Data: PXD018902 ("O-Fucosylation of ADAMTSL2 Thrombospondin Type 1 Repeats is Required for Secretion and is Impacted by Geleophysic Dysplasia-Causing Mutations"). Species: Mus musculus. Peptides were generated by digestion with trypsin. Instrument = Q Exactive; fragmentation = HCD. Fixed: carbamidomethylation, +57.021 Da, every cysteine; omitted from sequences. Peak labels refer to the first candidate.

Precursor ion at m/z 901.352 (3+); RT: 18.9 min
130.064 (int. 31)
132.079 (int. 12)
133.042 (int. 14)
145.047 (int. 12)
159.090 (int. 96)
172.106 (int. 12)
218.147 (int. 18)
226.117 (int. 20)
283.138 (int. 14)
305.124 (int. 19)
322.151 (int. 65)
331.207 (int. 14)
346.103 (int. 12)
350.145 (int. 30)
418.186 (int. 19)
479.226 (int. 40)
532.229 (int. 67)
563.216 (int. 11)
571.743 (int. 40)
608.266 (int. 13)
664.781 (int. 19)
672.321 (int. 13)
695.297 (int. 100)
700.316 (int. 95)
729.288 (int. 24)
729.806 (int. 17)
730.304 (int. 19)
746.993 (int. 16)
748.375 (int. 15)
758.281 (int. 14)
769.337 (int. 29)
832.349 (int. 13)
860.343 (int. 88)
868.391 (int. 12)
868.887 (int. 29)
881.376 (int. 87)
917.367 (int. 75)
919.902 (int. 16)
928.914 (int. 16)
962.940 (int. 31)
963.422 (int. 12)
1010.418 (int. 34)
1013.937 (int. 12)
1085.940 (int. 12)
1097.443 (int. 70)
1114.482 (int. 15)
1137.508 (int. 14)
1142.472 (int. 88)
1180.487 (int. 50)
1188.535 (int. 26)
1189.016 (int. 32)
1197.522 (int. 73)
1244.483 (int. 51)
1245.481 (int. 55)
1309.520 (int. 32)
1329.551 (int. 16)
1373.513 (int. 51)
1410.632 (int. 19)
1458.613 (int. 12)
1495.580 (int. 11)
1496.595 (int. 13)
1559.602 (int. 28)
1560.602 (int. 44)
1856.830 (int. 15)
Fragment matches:
218.147  y2
479.226  y4
608.266  y5
695.297  y6
881.376  y7
1010.418  y8
1097.443  y9
1244.483  y10
1373.513  y11
1559.602  y12
418.186  b3
532.229  b4
700.316  b6
860.343  b7
917.367  b8
1142.472  b10
571.743  b10++
664.781  b11++
1180.487  y10-CH4SO
1309.520  y11-CH4SO
672.321  a6
832.349  a7
1114.482  a10
226.117  internal PQ
283.138  internal NPA
133.042  immonium C(cam)
159.090  immonium W
1245.481  y10 iso1
1560.602  y12 iso1
Possible identities: {"TCRNPACGPQWEM(ox)SEWSECTAK via the M+1 peak": 0.85}
Chemical formula: C110H165N33O39S4; Calculated mass: 2700.0825 Da; Share of listed intensity explained: 65%; Bonds covered: 15 of 21; Protein: ADAMTS-like protein 2 (Adamtsl2, Q7TSK7); Organism: Mus musculus